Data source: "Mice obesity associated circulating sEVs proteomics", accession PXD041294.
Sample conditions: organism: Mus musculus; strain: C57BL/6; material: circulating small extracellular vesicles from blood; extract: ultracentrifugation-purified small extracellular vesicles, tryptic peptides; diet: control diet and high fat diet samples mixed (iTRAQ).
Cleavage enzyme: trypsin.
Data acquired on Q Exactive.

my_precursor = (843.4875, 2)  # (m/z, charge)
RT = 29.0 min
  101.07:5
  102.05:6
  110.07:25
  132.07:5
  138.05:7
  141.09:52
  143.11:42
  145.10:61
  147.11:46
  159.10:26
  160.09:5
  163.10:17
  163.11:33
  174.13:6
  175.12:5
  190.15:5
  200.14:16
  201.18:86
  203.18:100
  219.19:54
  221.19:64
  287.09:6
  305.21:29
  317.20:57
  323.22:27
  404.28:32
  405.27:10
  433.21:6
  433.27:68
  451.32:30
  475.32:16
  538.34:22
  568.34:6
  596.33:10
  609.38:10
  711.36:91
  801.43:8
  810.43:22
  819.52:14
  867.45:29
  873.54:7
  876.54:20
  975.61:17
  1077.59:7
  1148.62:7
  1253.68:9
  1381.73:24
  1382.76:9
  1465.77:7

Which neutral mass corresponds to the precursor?
1684.960 Da, i.e. (m/z − 1.00728) × 2.

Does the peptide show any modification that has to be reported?
Yes, the peptide carries an iTRAQ 8-plex tag on the N-terminus, deamidation on N3 and an iTRAQ 8-plex tag on K10.

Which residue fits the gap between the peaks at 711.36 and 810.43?
The gap equals 99.07 and corresponds to valine (V), which has a residue mass of 99.07.

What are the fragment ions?
101.07 immonium Q | 305.21 tag ion | 405.27 a1 | 433.27 b1 | 451.32 y1 | 538.34 y2 | 568.34 a2 | 596.33 b2 | 609.38 y3 | 711.36 b3 | 810.43 b4 | 819.52 y5 | 867.45 b5 | 876.54 y6 | 975.61 y7 | 1077.59 b7 | 1148.62 b8 | 1253.68 y9

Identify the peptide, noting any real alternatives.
{"(+304.21)-QYN(+0.98)VGPLASK(+304.21)": "99%"}

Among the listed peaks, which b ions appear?
b1, b2, b3, b4, b5, b7 and b8.

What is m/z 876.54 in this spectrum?
Peak at m/z 876.54, assigned y6: the last 6 residues (GPLASK), charge 1+.

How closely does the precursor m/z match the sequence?
m/z calculated: 843.4877. Resulting error: -0.3 ppm.

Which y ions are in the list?
y1, y2, y3, y5, y6, y7 and y9.